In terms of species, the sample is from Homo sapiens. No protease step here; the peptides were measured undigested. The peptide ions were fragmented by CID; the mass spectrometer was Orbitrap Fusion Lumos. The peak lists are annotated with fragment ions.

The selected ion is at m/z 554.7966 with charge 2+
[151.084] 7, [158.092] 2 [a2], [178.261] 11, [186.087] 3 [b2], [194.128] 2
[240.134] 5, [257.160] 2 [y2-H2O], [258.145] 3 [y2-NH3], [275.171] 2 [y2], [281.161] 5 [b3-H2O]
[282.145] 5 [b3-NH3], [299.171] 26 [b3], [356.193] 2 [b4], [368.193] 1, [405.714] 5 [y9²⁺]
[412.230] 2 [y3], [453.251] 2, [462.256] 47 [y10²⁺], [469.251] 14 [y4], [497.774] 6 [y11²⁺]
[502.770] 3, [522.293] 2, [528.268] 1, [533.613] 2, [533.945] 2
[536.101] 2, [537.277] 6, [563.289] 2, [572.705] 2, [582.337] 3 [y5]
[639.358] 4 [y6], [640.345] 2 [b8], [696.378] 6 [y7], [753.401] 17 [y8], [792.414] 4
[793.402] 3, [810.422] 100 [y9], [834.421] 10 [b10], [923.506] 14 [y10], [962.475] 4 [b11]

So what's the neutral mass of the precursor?
With 1.00728 as the proton mass, (m/z − 1.00728) × 2 = 1107.579 Da.

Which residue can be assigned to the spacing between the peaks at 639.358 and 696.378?
Spacing 57.020 -> glycine (G), residue mass 57.021.

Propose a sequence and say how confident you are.
NAIGGGGIGHQK
Posterior probability: 0.99